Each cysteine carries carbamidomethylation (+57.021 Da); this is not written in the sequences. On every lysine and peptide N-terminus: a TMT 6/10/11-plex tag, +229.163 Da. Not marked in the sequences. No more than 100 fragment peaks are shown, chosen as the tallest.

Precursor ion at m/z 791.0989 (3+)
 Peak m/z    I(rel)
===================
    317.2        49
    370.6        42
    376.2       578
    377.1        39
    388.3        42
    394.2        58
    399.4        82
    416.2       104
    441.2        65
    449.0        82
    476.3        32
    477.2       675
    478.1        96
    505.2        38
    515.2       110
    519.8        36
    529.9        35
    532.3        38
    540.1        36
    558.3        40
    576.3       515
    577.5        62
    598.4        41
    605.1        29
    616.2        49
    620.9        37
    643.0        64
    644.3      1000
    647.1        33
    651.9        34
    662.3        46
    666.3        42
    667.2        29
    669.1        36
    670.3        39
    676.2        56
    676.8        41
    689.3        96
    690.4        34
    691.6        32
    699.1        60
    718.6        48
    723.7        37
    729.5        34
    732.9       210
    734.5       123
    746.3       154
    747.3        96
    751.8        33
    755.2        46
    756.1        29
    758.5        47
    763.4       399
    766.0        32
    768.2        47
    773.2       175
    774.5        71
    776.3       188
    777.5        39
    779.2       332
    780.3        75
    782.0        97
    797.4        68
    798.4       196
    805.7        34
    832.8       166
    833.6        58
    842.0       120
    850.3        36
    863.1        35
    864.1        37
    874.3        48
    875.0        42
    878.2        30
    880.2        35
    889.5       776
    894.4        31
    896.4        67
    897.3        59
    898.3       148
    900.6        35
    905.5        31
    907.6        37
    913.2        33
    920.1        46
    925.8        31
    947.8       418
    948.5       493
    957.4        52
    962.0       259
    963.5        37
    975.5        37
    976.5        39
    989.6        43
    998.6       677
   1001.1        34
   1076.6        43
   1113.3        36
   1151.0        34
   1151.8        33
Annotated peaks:
376.2,y1
477.2,y2
689.3,y4
776.3,y5
505.2,b2
746.3,b5
874.3,b6
975.5,b7
1076.6,b8
732.9,b11++
798.4,b12++
842.0,b13++
948.5,b15++
998.6,b16++
957.4,b7-H2O
832.8,b13-H2O++
576.3,y3 or b3
889.5,b14-H2O++ or y14-H2O++
898.3,y14++ or b14++
478.1,y2 isotope
690.4,y4 isotope
747.3,b5 isotope
777.5,y5 isotope
Best hit: FQAAVQTTCDLMSLVTK
Probability: 0.99
Other contenders: none in contention
Explained intensity: 48%
Protein match: Phosphorylase b kinase regulatory subunit alpha, skeletal muscle isoform (PHKA1, P46020)
Protein positions: 689-705
Protein's organism: Homo sapiens
Residues the ladder does not order: F1-Q2, A3-V5, C9-L11, L14-V15

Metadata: The sample under study is from Homo sapiens. Experimental condition: material: cells (streptavidin-enriched proximity-labeled proteins); genotype: doxycycline-inducible AT1R-APEX overexpression; extract: biotin-streptavidin enrichment; method: TMT multiplexed labeling, Orbitrap. Proteolysis was carried out with trypsin. Fragmentation technique: CID. Expect fragment mass errors of up to 0.5 m/z.